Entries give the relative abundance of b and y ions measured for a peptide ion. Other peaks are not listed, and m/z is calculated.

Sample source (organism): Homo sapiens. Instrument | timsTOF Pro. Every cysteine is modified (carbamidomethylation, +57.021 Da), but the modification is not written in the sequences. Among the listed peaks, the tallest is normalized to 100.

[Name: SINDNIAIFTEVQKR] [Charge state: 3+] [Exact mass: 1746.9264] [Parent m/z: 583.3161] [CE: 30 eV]
m/z | Height (%) | ion
380.7192 | 85.8 | y6^2
431.2725 | 57.5 | y3
454.2534 | 6.7 | y7^2
530.3409 | 26.9 | y4
544.2361 | 43.3 | b5
546.3140 | 68.7 | y9^2
659.3835 | 44.8 | y5
717.3910 | 64.9 | y12^2
728.3574 | 15.7 | b7
760.4312 | 38.1 | y6
774.4125 | 43.3 | y13^2
907.4996 | 74.6 | y7
1020.5837 | 50.7 | y8
1091.6207 | 100.0 | y9
1204.7048 | 38.1 | y10

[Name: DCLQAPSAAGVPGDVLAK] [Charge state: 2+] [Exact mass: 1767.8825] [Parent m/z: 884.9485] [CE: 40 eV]
m/z | Height (%) | ion
276.0649 | 49.1 | b2
389.1489 | 20.4 | b3
430.3024 | 13.9 | y4
517.2075 | 63.9 | b4
588.2446 | 35.6 | b5
602.3508 | 14.8 | y6
685.2974 | 8.7 | b6
699.4036 | 100.0 | y7
798.4720 | 32.6 | y8
843.3665 | 20.0 | b8
855.4935 | 27.4 | y9
914.4036 | 23.5 | b9
926.5306 | 10.9 | y10
997.5677 | 37.8 | y11
1070.4935 | 22.2 | b11
1084.5997 | 17.0 | y12
1181.6525 | 32.6 | y13
1252.6896 | 26.1 | y14
1438.6631 | 12.6 | b15

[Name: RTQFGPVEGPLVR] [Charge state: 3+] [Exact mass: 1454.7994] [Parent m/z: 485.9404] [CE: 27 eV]
m/z | Height (%) | ion
267.1452 | 45.5 | b4^2
274.1874 | 38.1 | y2
295.6559 | 23.7 | b5^2
385.2320 | 28.0 | y7^2
386.2146 | 27.1 | b3
387.2714 | 27.7 | y3
433.7584 | 29.4 | y8^2
484.3242 | 13.3 | y4
533.2831 | 19.8 | b4
541.3456 | 58.5 | y5
590.3045 | 96.3 | b5
670.3882 | 100.0 | y6
769.4567 | 33.1 | y7
786.4257 | 2.5 | b7
866.5094 | 2.8 | y8
915.4683 | 18.1 | b8
972.4897 | 13.8 | b9

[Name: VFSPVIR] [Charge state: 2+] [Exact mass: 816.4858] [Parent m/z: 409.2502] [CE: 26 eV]
m/z | Height (%) | ion
288.2030 | 61.5 | y2
387.2714 | 13.5 | y3
431.2289 | 38.5 | b4
484.3242 | 100.0 | y4
571.3562 | 70.3 | y5
718.4246 | 18.2 | y6

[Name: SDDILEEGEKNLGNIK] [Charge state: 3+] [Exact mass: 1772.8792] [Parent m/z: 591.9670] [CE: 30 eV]
m/z | Height (%) | ion
203.0663 | 4.6 | b2
260.1969 | 27.2 | y2
318.0932 | 11.8 | b3
431.1772 | 14.4 | b4
431.2613 | 50.8 | y4
551.2986 | 72.8 | y10^2
615.8199 | 55.9 | y11^2
672.3199 | 100.0 | b12^2
672.3619 | 48.7 | y12^2

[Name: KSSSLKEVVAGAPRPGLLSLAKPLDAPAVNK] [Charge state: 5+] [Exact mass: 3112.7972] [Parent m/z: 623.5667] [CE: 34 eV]
m/z | Height (%) | ion
261.1557 | 57.0 | y2
390.1983 | 32.3 | b4
430.2478 | 34.4 | b8^2
462.7611 | 65.0 | y9^2
479.7820 | 100.0 | b9^2
528.3140 | 94.6 | y5
579.3299 | 52.1 | b12^2
599.3511 | 37.1 | y6
631.3774 | 58.1 | b6
714.3781 | 28.5 | y7
760.4199 | 49.5 | b7
827.4622 | 47.9 | y8
839.4860 | 52.7 | b17^2
924.5149 | 45.2 | y9
1029.5939 | 23.7 | b10
1052.6099 | 39.3 | y10

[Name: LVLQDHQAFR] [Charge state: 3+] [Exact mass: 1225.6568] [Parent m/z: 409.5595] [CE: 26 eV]
m/z | Height (%) | ion
261.1452 | 17.7 | y4^2
322.1874 | 23.5 | y2
329.6746 | 28.2 | y5^2
387.1881 | 31.6 | y6^2
393.2245 | 65.4 | y3
451.2174 | 36.3 | y7^2
507.7594 | 59.0 | y8^2
521.2831 | 76.5 | y4
557.2936 | 37.4 | y9^2
658.3420 | 100.0 | y5
773.3689 | 68.7 | y6
901.4275 | 18.6 | y7
1014.5115 | 26.0 | y8

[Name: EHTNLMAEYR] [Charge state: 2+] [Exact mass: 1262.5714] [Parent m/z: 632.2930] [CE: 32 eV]
m/z | Height (%) | ion
267.1088 | 100.0 | b2
338.1823 | 72.9 | y2
368.1565 | 69.3 | b3
467.2249 | 50.6 | y3
482.1994 | 48.8 | b4
538.2620 | 31.9 | y4
595.2834 | 45.2 | b5
669.3025 | 75.3 | y5
782.3865 | 34.9 | y6
896.4294 | 42.8 | y7
926.4036 | 47.0 | b8
997.4772 | 41.0 | y8

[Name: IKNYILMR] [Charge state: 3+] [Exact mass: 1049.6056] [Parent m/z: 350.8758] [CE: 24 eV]
m/z | Height (%) | ion
242.1863 | 58.4 | b2
306.1594 | 15.9 | y2
356.2292 | 27.1 | b3
419.2435 | 100.0 | y3
519.2925 | 22.4 | b4
532.3276 | 25.7 | y4
695.3909 | 30.4 | y5